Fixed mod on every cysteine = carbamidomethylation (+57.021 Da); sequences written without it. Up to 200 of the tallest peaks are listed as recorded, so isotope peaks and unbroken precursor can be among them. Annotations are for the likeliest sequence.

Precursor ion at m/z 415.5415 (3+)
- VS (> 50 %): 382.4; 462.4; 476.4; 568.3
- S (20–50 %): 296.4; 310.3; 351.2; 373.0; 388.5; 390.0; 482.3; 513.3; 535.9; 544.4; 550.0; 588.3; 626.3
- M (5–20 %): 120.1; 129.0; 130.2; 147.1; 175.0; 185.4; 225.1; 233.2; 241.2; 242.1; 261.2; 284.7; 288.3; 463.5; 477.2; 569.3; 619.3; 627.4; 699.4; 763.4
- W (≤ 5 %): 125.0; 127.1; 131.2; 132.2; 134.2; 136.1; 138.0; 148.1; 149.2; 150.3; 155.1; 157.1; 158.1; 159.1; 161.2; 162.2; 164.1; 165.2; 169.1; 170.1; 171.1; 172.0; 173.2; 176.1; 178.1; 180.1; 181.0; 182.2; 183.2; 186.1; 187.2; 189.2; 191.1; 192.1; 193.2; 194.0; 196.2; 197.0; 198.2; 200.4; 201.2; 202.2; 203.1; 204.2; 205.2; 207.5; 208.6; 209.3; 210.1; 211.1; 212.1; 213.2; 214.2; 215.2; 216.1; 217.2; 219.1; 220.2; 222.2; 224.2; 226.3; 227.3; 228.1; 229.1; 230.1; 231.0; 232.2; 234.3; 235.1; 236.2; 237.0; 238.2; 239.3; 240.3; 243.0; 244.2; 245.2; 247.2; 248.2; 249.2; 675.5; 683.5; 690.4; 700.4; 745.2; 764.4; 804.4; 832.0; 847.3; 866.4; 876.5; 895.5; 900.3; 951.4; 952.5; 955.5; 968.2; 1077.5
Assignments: 147.1 y1 | 626.3 y5 | 763.4 y6 | 382.4 y6++ | 214.2 b2 | 351.2 b3 | 482.3 b4 | 242.1 b4++ | 619.3 b5 | 310.3 b5++ | 690.4 b6 | 951.4 b8 | 476.4 b8++ | 550.0 b9++ | 186.1 a2 | 129.0 a1 or y1-H2O | 120.1 imm(F) | 627.4 y5 iso1 | 764.4 y6 iso1 | 952.5 b8 iso1
Possible sequences:
* RGHMHANFFK | 0.99
PTMs: none; Formula: C56H81N19O12S; Theoretical neutral mass: 1243.6033 Da; Share of listed intensity explained: 38%; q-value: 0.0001; Order taken from the database: R1-G2, N7-F8

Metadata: The sample is from Mus musculus. Sample conditions: material: testis lysate; treatment: immunoprecipitation with anti-ASB9 antibody; extract: ASB9 immunoprecipitate, in-gel digest. Enzymatic digestion was performed using trypsin. The data come from LTQ Orbitrap Velos. The fragment scans are low resolution (about ±0.5 m/z).